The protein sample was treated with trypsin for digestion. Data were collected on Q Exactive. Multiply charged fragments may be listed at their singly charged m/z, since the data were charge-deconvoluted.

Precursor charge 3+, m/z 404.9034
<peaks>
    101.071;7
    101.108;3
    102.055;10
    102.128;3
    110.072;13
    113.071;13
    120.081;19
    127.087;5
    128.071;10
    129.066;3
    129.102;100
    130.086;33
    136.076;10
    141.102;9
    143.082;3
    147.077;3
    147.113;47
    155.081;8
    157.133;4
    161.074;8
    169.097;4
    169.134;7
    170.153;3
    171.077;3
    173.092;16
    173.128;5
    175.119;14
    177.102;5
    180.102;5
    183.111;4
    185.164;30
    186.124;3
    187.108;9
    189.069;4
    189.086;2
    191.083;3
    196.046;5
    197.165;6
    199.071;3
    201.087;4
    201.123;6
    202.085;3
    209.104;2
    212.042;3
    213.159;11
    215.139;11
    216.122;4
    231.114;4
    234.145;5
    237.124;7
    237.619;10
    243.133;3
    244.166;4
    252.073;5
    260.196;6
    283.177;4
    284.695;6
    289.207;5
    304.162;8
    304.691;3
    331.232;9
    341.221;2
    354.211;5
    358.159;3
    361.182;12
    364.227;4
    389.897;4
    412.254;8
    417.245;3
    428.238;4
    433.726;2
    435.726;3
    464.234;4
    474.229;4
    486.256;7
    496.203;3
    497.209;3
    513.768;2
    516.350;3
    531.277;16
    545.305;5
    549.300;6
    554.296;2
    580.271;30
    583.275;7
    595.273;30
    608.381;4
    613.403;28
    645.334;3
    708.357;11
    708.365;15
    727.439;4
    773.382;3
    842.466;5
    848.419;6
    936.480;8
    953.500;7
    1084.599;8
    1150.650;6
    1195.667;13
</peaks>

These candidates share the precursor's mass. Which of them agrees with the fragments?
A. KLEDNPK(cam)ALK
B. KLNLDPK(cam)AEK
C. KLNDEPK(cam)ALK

Candidate A. b and y ion matches: 11 for A, 3 for B and 8 for C.

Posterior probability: 90%
Ions assigned:
101.108,a1
102.055,immonium E
129.102,y1-H2O
130.086,y1-NH3
147.113,y1
260.196,y2
331.232,y3
354.211,internal-PK(cam)A
358.159,internal-LED
364.227,y6++
486.256,b4
516.350,y4
583.275,b5-NH3
613.403,y5
727.439,y6
842.466,y7
936.480,b8-NH3
953.500,b8
1084.599,y9